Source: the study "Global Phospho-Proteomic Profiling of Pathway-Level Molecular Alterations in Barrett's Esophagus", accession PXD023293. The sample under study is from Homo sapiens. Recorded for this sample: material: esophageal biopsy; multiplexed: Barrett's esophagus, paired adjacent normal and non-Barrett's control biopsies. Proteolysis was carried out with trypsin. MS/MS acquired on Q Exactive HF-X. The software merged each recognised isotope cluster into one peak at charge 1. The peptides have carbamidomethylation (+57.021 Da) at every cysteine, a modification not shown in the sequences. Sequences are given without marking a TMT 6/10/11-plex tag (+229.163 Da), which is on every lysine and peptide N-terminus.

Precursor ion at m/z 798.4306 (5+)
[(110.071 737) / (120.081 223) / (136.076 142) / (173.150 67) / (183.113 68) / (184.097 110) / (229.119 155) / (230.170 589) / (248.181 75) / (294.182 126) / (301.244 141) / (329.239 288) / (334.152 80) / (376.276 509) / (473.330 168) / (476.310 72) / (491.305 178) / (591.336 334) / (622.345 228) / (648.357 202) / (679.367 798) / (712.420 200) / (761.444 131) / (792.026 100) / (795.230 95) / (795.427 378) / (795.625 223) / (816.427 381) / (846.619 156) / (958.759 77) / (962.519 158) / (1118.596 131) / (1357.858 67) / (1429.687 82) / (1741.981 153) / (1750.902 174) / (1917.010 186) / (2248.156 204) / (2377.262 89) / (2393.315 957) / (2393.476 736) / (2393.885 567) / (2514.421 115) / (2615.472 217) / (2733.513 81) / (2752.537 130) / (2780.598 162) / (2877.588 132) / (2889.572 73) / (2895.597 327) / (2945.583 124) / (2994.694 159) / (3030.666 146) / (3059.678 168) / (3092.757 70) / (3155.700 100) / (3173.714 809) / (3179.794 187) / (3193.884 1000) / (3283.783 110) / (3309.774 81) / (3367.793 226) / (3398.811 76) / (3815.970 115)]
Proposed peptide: VFN(+0.98)GLSNMGSHTGKELDKGVQGLNHGMDK (confidence 99%)
Molecular formula: C161[13C]16H287N43[15N]4O52S2; Calculated mass: 3987.1118 Da; Mass error: +1.2 ppm; Share of listed intensity explained: 39%; Bond coverage: 14 of 28; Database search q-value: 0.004; Source protein: Suprabasin (SBSN, Q6UWP8); Protein positions: 68-96; Organism: Homo sapiens; Neutral mass: 3987.117 Da
Assigned peaks: 376.276 [y(1)+]; 491.305 [y(2)+]; 622.345 [y(3)+]; 679.367 [y(4)+]; 816.427 [y(5)+]; 1741.981 [y(12)+]; 2895.597 [y(21)+]; 329.239 [b(1)+]; 476.310 [b(2)+]; 591.336 [b(3)+]; 648.357 [b(4)+]; 761.444 [b(5)+]; 962.519 [b(7)+]; 2945.583 [b(22)+]; 3309.774 [b(25)+]; 2733.513 [y(19)-H2O+]; 2877.588 [y(21)-H2O+]; 3155.700 [b(24)-NH3+]; 301.244 [a(1)+]; 110.071 [H immonium]; 120.081 [F immonium]; 230.170 [cleaved tag]